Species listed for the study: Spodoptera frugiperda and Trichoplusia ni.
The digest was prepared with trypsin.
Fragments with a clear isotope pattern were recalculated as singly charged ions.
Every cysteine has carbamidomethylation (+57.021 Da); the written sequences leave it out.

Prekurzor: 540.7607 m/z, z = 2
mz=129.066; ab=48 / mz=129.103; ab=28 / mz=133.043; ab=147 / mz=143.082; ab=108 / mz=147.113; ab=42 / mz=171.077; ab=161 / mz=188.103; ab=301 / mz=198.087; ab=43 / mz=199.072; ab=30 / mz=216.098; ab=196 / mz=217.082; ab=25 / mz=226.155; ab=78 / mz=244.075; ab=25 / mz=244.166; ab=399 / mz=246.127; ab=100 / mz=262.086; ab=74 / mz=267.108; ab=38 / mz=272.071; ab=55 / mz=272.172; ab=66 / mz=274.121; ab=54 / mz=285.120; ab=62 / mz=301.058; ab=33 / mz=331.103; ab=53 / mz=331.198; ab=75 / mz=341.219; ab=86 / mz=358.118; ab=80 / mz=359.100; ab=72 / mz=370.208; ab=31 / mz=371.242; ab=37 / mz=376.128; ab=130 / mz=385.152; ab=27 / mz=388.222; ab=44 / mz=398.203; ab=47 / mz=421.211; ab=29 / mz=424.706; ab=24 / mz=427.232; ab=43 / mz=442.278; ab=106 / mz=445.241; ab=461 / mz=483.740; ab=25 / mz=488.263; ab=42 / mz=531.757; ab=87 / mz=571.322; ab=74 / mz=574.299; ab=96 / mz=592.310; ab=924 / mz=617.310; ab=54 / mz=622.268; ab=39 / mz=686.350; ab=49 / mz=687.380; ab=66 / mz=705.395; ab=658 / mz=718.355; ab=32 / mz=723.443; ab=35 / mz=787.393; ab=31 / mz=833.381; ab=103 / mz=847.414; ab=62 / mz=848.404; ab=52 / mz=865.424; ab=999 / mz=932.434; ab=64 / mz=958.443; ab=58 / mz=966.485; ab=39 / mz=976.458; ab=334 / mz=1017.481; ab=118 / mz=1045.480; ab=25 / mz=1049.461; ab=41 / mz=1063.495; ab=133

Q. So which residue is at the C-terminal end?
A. Residue: lysine (K).

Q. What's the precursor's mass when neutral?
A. The expression (m/z − 1.00728) × 2 evaluates to 1079.507 Da.

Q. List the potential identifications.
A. NTCLFGGSPK
Certainty: near certain, 99%

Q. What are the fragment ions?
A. y1-H2O at 129.103, immonium C(cam) at 133.043, y1 at 147.113, a2 at 188.103, b2-H2O at 198.087, b2-NH3 at 199.072, b2 at 216.098, y2-H2O at 226.155, internal TC-H2O at 244.075, y2 at 244.166, internal CL-CO at 246.127, internal TC at 262.086, internal CL at 274.121, y3 at 331.198, b3-H2O at 358.118, b3-NH3 at 359.100, y4-H2O at 370.208, b3 at 376.128, y4 at 388.222, y8-NH3²⁺ at 424.706, y5-H2O at 427.232, y5 at 445.241, y9²⁺ at 483.740, parent-H2O²⁺ at 531.757, y6-H2O at 574.299, y6 at 592.310, y7-H2O at 687.380, y7 at 705.395, y8-H2O at 847.414, y8-NH3 at 848.404, y8 at 865.424

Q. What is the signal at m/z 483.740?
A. The m/z 483.740 peak is y9²⁺, meaning the last 9 residues (TCLFGGSPK), charge 2+.